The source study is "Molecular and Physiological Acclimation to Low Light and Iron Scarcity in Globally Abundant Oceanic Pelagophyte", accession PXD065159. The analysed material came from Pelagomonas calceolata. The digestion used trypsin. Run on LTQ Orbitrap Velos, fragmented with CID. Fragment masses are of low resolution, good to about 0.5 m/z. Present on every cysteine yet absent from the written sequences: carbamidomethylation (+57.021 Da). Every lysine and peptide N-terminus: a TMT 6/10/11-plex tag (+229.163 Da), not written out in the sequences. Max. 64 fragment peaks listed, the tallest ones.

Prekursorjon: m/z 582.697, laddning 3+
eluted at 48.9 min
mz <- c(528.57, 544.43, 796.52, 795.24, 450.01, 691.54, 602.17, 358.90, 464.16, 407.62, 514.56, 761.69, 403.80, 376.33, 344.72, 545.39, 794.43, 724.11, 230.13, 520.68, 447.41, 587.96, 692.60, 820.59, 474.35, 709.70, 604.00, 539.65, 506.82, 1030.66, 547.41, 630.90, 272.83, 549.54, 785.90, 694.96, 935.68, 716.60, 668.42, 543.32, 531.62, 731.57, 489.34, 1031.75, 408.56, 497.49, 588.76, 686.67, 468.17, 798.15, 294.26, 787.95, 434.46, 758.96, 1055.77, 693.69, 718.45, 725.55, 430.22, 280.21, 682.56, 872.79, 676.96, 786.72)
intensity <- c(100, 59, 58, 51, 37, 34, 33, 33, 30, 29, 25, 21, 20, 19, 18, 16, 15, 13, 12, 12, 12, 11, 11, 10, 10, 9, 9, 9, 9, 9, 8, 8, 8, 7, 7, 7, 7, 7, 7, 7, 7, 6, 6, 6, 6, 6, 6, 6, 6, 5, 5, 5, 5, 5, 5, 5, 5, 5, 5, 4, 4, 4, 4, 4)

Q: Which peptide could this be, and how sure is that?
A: KEPIEFPAK
Conf.: confident
Other possibilities: none in contention

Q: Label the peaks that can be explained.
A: 272.83: y3++; 294.26: b1++; 358.90: b2++; 376.33: y1; 407.62: b3++; 447.41: y2; 464.16: b4++; 528.57: b5++; 544.43: y3; 545.39: y3 13C; 602.17: b6++; 691.54: y4; 692.60: y4 13C; 716.60: b2; 820.59: y5; 1030.66: y7; 1031.75: y7 13C; 1055.77: b5

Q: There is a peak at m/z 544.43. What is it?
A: The identity of the m/z 544.43 peak is y3: the last 3 residues (PAK), charge 1+.

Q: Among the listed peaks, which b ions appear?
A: b1, b2, b3, b4, b5 and b6.

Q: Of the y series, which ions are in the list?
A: y1, y2, y3, y4, y5 and y7.